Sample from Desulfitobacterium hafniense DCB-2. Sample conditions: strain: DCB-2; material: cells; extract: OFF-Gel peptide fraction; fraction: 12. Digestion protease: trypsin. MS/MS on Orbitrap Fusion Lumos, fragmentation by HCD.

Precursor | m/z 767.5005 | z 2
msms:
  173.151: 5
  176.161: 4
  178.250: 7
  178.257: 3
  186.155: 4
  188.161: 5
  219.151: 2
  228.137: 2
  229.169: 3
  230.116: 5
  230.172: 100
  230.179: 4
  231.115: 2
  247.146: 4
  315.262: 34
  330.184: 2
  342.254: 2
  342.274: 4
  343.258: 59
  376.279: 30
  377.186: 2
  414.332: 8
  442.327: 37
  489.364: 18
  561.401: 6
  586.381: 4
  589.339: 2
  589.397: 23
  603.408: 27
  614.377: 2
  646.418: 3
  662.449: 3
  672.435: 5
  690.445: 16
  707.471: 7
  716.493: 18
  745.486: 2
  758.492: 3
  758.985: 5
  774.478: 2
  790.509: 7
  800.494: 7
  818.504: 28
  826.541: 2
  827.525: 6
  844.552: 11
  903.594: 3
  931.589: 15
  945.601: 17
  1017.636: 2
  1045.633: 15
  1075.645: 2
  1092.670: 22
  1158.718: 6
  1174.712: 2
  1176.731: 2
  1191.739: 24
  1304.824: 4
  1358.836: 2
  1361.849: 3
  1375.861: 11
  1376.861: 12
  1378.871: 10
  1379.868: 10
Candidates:
* [TMT6plex]-IVFTQINLK[TMT6plex] [confident, 99%]
PTMs: a TMT 6/10/11-plex tag on the N-terminus and a TMT 6/10/11-plex tag on K9
Monoisotopic mass: 1532.9696 Da
Share of listed intensity explained: 83%
Bond coverage: 8 of 8
Residues the ladder does not order: none
Assigned peaks:
int VF-CO: 219.151
int IN: 228.137
int TQ: 230.116
cleaved tag: 230.172
int VF: 247.146
a1: 315.262
b1: 343.258
y1: 376.279
int FTQ: 377.186
a2: 414.332
b2: 442.327
y2: 489.364
a3: 561.401
y3-NH3: 586.381
b3: 589.397
y3: 603.408
a4: 662.449
b4-H2O: 672.435
b4: 690.445
y4: 716.493
parent-H2O++: 758.492
parent-NH3++: 758.985
a5: 790.509
b5-H2O: 800.494
b5: 818.504
y5-NH3: 827.525
y5: 844.552
a6: 903.594
b6: 931.589
y6: 945.601
a7: 1017.636
b7: 1045.633
y7-NH3: 1075.645
y7: 1092.670
b8: 1158.718
y8-NH3: 1174.712
y8: 1191.739